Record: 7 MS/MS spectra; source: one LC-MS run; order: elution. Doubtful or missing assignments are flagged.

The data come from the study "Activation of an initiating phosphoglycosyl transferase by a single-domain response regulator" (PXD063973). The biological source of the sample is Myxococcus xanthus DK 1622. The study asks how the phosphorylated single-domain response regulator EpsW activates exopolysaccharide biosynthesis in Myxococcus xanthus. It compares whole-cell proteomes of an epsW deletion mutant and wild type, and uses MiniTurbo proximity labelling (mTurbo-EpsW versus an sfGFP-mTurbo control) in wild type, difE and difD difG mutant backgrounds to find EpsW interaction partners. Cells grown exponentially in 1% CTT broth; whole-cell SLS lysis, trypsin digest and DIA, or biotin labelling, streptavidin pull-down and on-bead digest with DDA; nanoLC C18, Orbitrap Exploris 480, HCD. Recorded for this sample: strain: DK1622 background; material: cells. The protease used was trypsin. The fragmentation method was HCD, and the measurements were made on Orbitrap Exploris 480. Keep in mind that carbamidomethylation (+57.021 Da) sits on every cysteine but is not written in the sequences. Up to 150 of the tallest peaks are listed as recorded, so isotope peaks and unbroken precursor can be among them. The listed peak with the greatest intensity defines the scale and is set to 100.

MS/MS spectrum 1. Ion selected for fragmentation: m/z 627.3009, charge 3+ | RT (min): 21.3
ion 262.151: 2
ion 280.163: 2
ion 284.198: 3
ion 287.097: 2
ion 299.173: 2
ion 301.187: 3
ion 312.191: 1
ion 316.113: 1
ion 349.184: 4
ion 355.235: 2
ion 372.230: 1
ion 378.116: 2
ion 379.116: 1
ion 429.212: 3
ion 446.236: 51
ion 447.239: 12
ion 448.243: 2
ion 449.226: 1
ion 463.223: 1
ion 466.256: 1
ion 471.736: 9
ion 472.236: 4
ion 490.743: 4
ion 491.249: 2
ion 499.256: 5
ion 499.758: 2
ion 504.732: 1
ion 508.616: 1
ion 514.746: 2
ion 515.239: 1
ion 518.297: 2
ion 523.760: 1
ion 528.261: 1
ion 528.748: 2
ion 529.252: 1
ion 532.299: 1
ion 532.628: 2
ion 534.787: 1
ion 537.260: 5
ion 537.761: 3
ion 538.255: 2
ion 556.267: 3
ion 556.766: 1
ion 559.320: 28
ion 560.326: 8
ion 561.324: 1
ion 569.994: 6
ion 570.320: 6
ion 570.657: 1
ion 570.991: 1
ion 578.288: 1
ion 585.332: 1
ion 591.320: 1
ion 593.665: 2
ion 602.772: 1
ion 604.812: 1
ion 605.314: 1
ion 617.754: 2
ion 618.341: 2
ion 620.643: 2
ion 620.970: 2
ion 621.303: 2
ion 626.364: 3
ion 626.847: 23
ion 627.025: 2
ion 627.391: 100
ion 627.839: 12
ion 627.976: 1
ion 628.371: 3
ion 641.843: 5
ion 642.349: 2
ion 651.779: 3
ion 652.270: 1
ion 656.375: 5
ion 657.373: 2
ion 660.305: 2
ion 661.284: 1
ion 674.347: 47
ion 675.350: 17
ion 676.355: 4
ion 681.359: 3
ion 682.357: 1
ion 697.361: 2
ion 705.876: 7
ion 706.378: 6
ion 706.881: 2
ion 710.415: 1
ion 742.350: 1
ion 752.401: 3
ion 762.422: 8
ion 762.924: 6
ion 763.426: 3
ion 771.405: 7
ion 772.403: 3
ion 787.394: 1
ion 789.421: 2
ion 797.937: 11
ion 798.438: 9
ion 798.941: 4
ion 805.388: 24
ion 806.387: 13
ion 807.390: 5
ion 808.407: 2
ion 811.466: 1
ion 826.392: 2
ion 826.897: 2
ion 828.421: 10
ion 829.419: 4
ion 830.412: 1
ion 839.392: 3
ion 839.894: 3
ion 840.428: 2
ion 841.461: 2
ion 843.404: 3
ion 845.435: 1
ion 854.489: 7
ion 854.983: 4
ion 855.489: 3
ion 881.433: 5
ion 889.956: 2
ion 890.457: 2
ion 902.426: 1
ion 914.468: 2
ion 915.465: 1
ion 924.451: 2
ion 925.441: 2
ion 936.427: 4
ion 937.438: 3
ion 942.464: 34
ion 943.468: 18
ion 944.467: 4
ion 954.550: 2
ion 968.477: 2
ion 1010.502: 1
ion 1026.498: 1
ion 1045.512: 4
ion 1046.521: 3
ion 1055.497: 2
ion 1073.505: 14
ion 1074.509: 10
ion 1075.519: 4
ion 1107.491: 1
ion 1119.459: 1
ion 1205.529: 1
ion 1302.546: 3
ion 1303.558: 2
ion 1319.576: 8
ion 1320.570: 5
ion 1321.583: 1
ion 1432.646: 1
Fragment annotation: 262.151 y2 | 349.184 y3 | 446.236 y4 | 559.320 y5 | 280.163 y5 2+ | 674.347 y6 | 805.388 y7 | 936.427 y8 | 1107.491 y10 | 839.392 y15 2+ | 585.332 b5 | 656.375 b6 | 771.405 b7 | 828.421 b8 | 942.464 b9 | 471.736 b9 2+ | 1073.505 b10 | 537.260 b10 2+ | 602.772 b11 2+ | 1319.576 b12 | 1432.646 b13 | 429.212 y4-NH3 | 924.451 b9-H2O | 925.441 b9-NH3 | 463.223 b9-NH3 2+ | 1055.497 b10-H2O | 528.748 b10-NH3 2+ | 1302.546 b12-NH3 | 651.779 b12-NH3 2+ | 914.468 a9 | 1045.512 a10 | 287.097 internal-N(+0.98)GN | 378.116 internal-MMD | 447.239 y4 13C | 448.243 y4 13C2 | 472.236 b9 2+ 13C | 529.252 b10-NH3 2+ 13C | 537.761 b10 2+ 13C | 560.326 y5 13C | 561.324 y5 13C2 | 657.373 b6 13C | 675.350 y6 13C | 676.355 y6 13C2 | 772.403 b7 13C | 806.387 y7 13C | 807.390 y7 13C2 | 829.419 b8 13C | 839.894 y15 2+ 13C | 915.465 a9 13C | 937.438 y8 13C | 943.468 b9 13C | 944.467 b9 13C2 | 1046.521 a10 13C | 1074.509 b10 13C | 1075.519 b10 13C2 | 1303.558 b12-NH3 13C | 1320.570 b12 13C | 1321.583 b12 13C2
Best match: VTIRDAN(+0.98)GNMMDLPSSR isolated at M+2
Estimated probability: 90%
Matched intensity: 54%; From protein: DNA-directed RNA polymerase subunit beta' (rpoC, Q1D7U2); Residues: 1064-1080

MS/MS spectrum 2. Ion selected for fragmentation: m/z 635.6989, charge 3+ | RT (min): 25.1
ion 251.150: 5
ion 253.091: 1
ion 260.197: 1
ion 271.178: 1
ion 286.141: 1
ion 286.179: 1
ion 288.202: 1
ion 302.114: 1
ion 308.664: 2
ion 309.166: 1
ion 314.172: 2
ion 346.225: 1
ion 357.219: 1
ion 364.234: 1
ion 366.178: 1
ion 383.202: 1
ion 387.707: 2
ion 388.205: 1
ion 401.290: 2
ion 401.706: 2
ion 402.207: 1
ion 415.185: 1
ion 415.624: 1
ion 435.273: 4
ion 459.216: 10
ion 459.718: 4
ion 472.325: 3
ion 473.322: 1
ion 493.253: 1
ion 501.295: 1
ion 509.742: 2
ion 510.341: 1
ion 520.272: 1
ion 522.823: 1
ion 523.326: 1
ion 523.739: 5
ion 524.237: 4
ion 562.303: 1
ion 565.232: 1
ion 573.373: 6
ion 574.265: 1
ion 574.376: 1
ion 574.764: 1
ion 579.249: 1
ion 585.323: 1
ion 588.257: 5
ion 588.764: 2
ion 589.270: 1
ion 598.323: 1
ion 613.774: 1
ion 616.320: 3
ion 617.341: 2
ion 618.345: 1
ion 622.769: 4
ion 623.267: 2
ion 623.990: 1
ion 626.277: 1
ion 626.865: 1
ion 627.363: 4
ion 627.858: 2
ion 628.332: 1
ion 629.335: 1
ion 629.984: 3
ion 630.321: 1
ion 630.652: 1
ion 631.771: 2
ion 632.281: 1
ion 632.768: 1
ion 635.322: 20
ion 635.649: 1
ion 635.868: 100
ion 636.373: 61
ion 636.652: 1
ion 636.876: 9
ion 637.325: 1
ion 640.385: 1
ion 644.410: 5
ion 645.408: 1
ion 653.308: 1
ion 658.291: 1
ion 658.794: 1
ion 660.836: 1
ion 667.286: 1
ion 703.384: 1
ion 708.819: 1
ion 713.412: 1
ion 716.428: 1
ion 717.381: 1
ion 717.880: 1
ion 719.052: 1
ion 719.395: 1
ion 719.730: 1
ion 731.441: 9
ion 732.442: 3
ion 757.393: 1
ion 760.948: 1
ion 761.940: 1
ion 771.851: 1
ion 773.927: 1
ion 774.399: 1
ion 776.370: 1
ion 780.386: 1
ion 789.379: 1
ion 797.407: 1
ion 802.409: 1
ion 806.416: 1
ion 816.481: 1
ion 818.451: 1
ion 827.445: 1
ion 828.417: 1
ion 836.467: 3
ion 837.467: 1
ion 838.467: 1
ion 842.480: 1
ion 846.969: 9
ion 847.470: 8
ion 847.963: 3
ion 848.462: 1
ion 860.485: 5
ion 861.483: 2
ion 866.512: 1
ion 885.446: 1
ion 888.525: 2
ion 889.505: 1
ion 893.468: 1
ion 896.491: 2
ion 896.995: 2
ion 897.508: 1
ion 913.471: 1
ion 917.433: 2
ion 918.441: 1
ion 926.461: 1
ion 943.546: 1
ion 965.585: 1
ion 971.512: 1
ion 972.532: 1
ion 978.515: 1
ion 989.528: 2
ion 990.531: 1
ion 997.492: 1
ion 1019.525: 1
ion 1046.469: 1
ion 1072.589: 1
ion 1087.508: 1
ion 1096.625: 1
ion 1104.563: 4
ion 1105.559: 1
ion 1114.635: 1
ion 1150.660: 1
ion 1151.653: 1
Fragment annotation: 260.197 y2 | 510.341 y4 | 866.512 y7 | 965.585 y8 | 1150.660 y10 | 760.948 y13 2+ | 818.451 y14 2+ | 846.969 y15 2+ | 847.470 y15 2+ 13C
Best match: IVGDLEKGQVNLEHIIK
Estimated probability: 60%

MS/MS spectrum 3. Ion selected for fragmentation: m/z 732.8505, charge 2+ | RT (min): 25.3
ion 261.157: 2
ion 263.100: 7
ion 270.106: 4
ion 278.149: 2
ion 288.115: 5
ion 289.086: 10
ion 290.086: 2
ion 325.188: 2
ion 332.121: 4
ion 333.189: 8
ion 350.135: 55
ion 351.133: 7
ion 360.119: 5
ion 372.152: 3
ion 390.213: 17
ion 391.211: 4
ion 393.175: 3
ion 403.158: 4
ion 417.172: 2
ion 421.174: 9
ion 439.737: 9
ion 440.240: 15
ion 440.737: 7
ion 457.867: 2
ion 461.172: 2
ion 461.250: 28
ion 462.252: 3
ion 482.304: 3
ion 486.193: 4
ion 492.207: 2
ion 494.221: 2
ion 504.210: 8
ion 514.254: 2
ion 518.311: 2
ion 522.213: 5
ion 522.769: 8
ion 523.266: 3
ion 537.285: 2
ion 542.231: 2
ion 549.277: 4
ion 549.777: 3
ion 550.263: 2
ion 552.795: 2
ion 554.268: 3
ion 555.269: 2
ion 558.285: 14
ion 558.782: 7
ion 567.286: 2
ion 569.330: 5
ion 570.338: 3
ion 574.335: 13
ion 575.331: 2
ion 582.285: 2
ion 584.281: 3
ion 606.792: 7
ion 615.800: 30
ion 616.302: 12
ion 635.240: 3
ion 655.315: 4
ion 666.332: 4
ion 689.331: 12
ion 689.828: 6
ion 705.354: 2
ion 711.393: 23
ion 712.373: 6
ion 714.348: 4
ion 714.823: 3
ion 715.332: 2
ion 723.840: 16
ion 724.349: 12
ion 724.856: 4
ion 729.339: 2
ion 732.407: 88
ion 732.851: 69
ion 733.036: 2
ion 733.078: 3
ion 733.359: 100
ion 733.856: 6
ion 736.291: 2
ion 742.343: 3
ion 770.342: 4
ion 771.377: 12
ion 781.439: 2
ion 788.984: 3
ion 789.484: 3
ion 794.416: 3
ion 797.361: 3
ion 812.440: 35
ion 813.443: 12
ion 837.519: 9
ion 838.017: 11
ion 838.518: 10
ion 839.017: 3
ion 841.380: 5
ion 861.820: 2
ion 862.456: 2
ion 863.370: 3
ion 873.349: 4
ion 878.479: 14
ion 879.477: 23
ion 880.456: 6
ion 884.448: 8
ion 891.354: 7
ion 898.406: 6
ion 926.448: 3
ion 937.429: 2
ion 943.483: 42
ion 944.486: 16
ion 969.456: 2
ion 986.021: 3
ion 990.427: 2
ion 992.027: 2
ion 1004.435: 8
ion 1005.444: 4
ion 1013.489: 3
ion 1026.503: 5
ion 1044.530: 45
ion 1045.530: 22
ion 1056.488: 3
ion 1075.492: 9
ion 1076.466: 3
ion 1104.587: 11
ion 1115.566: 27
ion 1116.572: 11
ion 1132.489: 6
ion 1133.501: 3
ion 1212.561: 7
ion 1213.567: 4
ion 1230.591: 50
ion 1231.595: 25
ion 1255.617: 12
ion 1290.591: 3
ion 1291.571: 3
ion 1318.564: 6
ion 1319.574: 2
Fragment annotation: 333.189 y2 | 390.213 y3 | 461.250 y4 | 574.335 y5 | 711.393 y6 | 812.440 y7 | 943.483 y8 | 1044.530 y9 | 522.769 y9 2+ | 1115.566 y10 | 558.285 y10 2+ | 1230.591 y11 | 615.800 y11 2+ | 689.331 y12 2+ | 350.135 b3 | 421.174 b4 | 522.213 b5 | 1075.492 b10 | 926.448 y8-NH3 | 514.254 y9-NH3 2+ | 549.277 y10-H2O 2+ | 606.792 y11-H2O 2+ | 332.121 b3-H2O | 403.158 b4-H2O | 504.210 b5-H2O | 736.291 b7-H2O | 873.349 b8-H2O | 393.175 a4 | 494.221 a5 | 723.840 precursor-H2O 2+ | 732.851 precursor 2+ | 263.100 internal-FD | 462.252 y4 13C | 523.266 y9 2+ 13C | 549.777 y10-H2O 2+ 13C | 558.782 y10 2+ 13C | 616.302 y11 2+ 13C | 689.828 y12 2+ 13C | 733.359 precursor 2+ 13C | 733.856 precursor 2+ 13C2 | 813.443 y7 13C | 944.486 y8 13C | 1045.530 y9 13C | 1116.572 y10 13C | 1231.595 y11 13C
Best match: SFDATMTHIAGWK
Estimated probability: 99%
Matched intensity: 62%; From protein: 2-oxoisovalerate dehydrogenase complex, E1 component, beta subunit (MXAN_4565, Q1D3P0); Residues: 124-136

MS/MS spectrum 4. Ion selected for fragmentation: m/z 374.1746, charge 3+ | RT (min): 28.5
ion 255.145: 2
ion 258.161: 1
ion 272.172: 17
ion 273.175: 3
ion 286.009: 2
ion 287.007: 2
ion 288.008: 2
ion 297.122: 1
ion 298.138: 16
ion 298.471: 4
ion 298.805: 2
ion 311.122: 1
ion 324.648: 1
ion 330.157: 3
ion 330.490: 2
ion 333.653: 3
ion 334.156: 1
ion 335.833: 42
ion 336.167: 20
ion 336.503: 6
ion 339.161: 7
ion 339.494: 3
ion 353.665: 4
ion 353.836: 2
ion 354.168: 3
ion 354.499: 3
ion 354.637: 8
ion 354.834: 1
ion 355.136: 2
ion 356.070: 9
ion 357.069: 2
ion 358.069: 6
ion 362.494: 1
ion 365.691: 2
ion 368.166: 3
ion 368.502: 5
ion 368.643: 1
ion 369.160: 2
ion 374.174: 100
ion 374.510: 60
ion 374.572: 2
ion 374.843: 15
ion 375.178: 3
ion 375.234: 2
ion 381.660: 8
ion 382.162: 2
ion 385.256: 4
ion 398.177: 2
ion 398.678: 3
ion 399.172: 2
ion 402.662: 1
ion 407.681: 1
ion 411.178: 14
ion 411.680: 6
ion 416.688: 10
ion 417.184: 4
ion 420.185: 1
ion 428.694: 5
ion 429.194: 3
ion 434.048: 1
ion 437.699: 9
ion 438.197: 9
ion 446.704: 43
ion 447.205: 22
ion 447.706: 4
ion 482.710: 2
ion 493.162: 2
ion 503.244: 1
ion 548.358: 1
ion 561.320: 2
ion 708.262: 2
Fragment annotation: 272.172 y2 | 385.256 y3 | 398.177 y6 2+ | 446.704 y7 2+ | 298.138 y7 3+ | 503.244 y8 2+ | 335.833 y8 3+ | 493.162 b4 | 255.145 y2-NH3 | 437.699 y7-H2O 2+ | 368.502 precursor-NH3 3+ | 374.174 precursor 3+ | 273.175 y2 13C | 298.471 y7 3+ 13C | 298.805 y7 3+ 13C2 | 336.167 y8 3+ 13C | 336.503 y8 3+ 13C2 | 374.510 precursor 3+ 13C | 374.843 precursor 3+ 13C2 | 375.178 precursor 3+ 13C3 | 438.197 y7-H2O 2+ 13C | 447.205 y7 2+ 13C | 447.706 y7 2+ 13C2
Best match: DLPEGWIPR and a calcium ion in place of two protons (+37.947 Da), position not fixed by the fragments
Estimated probability: 90%
From protein: NADH-quinone oxidoreductase subunit D (nuoD, Q1D8S7); Residues: 187-195

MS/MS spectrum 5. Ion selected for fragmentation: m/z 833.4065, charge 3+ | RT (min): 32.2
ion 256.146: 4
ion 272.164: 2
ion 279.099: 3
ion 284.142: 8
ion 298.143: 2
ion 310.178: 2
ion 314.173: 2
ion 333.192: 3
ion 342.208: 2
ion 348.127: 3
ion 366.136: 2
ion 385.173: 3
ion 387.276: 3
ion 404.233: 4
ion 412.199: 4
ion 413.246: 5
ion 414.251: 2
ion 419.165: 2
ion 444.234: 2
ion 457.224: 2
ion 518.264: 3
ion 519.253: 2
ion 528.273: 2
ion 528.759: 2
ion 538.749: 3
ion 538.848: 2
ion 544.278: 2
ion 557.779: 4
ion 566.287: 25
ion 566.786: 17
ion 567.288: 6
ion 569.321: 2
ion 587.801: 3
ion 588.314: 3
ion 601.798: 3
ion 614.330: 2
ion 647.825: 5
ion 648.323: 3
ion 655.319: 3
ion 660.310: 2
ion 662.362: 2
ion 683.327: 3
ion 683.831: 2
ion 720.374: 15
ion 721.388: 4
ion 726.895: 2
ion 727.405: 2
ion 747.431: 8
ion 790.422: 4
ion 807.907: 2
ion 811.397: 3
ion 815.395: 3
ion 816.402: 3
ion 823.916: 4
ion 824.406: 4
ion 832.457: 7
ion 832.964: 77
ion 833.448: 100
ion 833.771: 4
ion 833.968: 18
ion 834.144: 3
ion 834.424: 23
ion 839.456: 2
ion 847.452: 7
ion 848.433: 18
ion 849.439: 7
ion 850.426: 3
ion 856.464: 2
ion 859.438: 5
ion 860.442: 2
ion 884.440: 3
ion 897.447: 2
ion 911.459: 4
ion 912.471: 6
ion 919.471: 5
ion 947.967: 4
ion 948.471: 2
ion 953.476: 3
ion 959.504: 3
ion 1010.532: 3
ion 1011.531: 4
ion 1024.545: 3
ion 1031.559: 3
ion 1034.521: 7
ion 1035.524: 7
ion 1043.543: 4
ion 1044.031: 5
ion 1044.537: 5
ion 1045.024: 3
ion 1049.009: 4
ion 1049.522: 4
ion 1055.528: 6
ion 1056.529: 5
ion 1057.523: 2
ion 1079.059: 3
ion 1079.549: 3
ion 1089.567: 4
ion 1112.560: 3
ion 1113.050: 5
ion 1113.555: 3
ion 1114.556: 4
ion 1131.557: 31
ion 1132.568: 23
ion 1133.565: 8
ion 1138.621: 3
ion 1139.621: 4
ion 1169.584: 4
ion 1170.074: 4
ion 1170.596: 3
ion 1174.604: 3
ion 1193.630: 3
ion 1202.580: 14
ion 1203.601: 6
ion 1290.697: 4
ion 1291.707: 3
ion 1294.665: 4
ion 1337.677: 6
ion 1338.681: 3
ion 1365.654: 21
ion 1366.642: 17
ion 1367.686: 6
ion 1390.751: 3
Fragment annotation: 387.276 y3 | 720.374 y6 | 848.433 y7 | 1034.521 y8 | 1131.557 y9 | 566.287 y9 2+ | 647.825 y10 2+ | 1113.050 y18 2+ | 1169.584 y19 2+ | 272.164 b3 | 614.330 b6 | 839.456 b8 | 1055.528 b10 | 528.273 b10 2+ | 1202.580 b11 | 601.798 b11 2+ | 1365.654 b12 | 683.327 b12 2+ | 1114.556 y9-NH3 | 557.779 y9-NH3 2+ | 519.253 b10-H2O 2+ | 256.146 internal-PW-CO | 284.142 internal-PW | 314.173 internal-ALE | 412.199 internal-PWQ | 566.786 y9 2+ 13C | 567.288 y9 2+ 13C2 | 648.323 y10 2+ 13C | 683.831 b12 2+ 13C | 849.439 y7 13C | 1035.524 y8 13C | 1056.529 b10 13C | 1057.523 b10 13C2 | 1113.555 y18 2+ 13C | 1132.568 y9 13C | 1133.565 y9 13C2
Best match: SALEGRPQSEFYPWQSMDLVR isolated at M+2
Estimated probability: 99%
Matched intensity: 36%; From protein: Penicillin-binding protein 1A (MXAN_5911, Q1CZX5); Residues: 774-794

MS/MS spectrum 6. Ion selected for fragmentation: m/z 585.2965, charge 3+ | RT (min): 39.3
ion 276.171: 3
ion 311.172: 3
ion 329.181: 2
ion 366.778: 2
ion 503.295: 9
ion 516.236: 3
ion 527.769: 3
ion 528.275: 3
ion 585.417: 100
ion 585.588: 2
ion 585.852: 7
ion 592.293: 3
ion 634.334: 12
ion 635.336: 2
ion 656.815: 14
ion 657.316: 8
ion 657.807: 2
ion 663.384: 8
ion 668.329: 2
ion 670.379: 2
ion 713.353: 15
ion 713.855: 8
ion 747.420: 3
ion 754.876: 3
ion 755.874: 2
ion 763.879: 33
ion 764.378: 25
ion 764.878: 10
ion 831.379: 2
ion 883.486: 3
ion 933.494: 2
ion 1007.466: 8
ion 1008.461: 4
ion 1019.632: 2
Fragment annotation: 276.171 y2 | 503.295 y4 | 634.334 y5 | 747.420 y6 | 527.769 y9 2+ | 592.293 y10 2+ | 656.815 y11 2+ | 713.353 y12 2+ | 763.879 y13 2+ | 329.181 b4 | 1007.466 b10 | 754.876 y13-H2O 2+ | 311.172 b4-H2O | 528.275 y9 2+ 13C | 635.336 y5 13C | 657.316 y11 2+ 13C | 713.855 y12 2+ 13C | 764.378 y13 2+ 13C | 764.878 y13 2+ 13C2 | 1008.461 b10 13C
Best match: GGITLEEVGEIMNLTR, carrying a sodium ion in place of a proton (+21.982 Da) at an undetermined site
Estimated probability: 90%
From protein: DNA-binding protein AsgB (asgB, Q1D899); Residues: 119-134

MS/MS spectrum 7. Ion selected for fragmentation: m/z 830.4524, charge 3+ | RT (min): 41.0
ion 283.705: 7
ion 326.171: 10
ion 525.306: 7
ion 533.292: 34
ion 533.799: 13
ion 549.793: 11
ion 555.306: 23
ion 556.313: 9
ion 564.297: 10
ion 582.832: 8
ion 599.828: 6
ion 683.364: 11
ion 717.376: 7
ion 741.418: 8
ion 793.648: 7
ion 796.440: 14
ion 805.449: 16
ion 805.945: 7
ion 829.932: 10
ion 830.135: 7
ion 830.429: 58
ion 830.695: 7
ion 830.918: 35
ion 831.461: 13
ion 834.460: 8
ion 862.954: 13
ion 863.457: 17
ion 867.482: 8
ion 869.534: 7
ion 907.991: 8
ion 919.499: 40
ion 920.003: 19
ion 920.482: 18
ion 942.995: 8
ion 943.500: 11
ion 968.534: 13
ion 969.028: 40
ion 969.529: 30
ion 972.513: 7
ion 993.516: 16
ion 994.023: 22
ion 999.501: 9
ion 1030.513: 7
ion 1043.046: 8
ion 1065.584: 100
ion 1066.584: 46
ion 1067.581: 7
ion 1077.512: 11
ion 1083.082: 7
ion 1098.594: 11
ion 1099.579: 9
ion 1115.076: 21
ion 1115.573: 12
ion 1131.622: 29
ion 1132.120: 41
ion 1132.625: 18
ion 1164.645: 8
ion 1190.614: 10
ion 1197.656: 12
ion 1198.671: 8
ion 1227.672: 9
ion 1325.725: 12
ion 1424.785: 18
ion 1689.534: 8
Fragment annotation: 555.306 y4 | 683.364 y5 | 796.440 y6 | 867.482 y7 | 968.534 y8 | 1065.584 y9 | 533.292 y9 2+ | 1164.645 y10 | 582.832 y10 2+ | 862.954 y16 2+ | 919.499 y17 2+ | 969.028 y18 2+ | 1083.082 y20 2+ | 1131.622 y21 2+ | 1030.513 b10 | 1325.725 b13 | 1424.785 b14 | 326.171 internal-PDI | 533.799 y9 2+ 13C | 556.313 y4 13C | 863.457 y16 2+ 13C | 920.003 y17 2+ 13C | 969.529 y18 2+ 13C | 1066.584 y9 13C | 1067.581 y9 13C2 | 1132.120 y21 2+ 13C | 1132.625 y21 2+ 13C2
Best match: LNPDIVLDGAPVVVPTALQPWPR, carrying a sodium ion in place of a proton (+21.982 Da) at an undetermined site
Estimated probability: 90%
From protein: Polyketide synthase (MXAN_4528, Q1D3S7); Residues: 415-437